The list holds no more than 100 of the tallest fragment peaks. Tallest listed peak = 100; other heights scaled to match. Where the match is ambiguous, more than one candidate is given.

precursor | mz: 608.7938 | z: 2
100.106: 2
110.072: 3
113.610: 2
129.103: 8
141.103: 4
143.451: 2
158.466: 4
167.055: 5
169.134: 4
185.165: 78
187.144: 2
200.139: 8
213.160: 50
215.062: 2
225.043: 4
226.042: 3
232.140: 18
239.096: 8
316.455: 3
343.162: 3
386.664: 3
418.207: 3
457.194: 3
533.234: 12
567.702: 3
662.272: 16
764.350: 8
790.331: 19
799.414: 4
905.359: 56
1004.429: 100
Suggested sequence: LVVDQEDADGR (prob. 0.99)
PTMs: none | Taxon: Escherichia coli
Assigned peaks: 185.165 a2 | 213.160 b2 | 232.140 y2 | 343.162 int(VDQ) | 386.664 y7-H2O^2+ | 418.207 y4 | 533.234 y5 | 662.272 y6 | 790.331 y7 | 905.359 y8 | 1004.429 y9

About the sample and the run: The biological source of the sample is Escherichia coli. Conditions of this sample: strain: chi1488 (minicell-producing); material: minicells (cell poles); extract: anti-GFP pull-down of MS2-GFP-bound RNA, on-bead tryptic digest. Peptides were generated by digestion with trypsin. For these measurements the instrument was Q Exactive Plus. Processing: isotope clusters collapsed and converted to charge 1; other peaks left as measured.